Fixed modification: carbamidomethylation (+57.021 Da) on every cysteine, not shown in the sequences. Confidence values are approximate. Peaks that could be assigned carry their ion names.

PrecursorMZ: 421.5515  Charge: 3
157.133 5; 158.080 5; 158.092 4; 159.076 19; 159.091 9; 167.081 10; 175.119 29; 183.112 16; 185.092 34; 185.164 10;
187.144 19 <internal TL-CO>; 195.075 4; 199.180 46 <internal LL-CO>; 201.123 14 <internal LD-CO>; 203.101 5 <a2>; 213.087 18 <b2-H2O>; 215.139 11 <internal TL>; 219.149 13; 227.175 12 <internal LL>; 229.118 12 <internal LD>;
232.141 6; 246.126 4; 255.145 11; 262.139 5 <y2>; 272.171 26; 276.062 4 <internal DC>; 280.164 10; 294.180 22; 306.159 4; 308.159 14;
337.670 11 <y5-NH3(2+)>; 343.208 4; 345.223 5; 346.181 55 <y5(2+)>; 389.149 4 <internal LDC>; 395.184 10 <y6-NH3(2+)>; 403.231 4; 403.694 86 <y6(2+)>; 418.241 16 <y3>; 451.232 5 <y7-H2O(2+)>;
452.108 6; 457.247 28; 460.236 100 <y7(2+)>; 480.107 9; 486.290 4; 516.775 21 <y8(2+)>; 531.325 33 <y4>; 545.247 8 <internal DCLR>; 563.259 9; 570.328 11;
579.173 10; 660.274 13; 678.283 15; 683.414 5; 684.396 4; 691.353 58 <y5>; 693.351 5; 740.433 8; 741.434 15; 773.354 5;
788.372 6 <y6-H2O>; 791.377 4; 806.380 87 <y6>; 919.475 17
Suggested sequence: ETLLDCLRDK (confidence 99%)
Formula: C52H91N15O19S
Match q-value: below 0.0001
Protein: Xanthine dehydrogenase family protein, small subunit (SPOA0413, Q5LKG8)
Order taken from the database: E1-T2, D9-K10

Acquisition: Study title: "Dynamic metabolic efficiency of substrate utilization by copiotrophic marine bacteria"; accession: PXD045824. The study covers Alteromonas macleodii and Ruegeria pomeroyi DSS-3. Recorded for this sample: strain: DSS-3; material: cells; medium: acetate. Enzyme used for proteolysis: trypsin. Measurements were performed with Orbitrap Fusion as the instrument.